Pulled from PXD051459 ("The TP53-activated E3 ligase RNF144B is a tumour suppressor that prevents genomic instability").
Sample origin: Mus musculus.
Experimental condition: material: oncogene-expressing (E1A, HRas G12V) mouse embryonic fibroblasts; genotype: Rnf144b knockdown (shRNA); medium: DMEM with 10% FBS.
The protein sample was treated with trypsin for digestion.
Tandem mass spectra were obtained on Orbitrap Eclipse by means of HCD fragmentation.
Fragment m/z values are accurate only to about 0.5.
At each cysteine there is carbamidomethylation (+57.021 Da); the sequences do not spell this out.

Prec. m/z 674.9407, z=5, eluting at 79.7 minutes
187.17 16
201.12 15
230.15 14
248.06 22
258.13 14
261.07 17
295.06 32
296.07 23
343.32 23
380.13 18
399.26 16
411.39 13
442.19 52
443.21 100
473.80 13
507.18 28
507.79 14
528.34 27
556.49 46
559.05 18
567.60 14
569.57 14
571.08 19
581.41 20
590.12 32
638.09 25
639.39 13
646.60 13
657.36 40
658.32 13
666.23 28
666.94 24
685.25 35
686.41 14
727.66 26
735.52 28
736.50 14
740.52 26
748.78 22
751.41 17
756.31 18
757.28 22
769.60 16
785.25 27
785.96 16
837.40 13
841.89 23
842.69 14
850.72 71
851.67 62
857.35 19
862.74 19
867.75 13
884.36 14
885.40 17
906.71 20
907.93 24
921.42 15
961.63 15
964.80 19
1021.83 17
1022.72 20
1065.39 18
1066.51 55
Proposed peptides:
  RWVNEAQEAASSDNIMVQYHALGLLYHVR: 99%
Calculated mass: 3369.6677 Da
Mass error: -0.2 ppm
Intensity explained: 37%
Protein match: Coatomer subunit gamma-1 (Copg1, Q9QZE5)
Position in protein: 176-204
Protein's organism: Mus musculus
Order not shown by the fragments: R1-V3, N4-E5, E8-S11, D13-I15, M16-V17, Q18-Y19, H20-L22, G23-Y26, H27-R29
Interpreted peaks: 411.39: y3+; 857.35: y7+; 590.12: y10++; 735.52: y12++; 850.72: y14++; 567.60: y14+++; 1021.83: y17++; 1065.39: y18++; 442.19: b3+; 685.25: b5+; 756.31: b6+; 884.36: b7+; 443.21: b7++; 343.32: b2+ or b5++; 556.49: b4+ or y4-H2O+; 1066.51: b28+++ or b9-H2O+; 686.41: b5+ isotope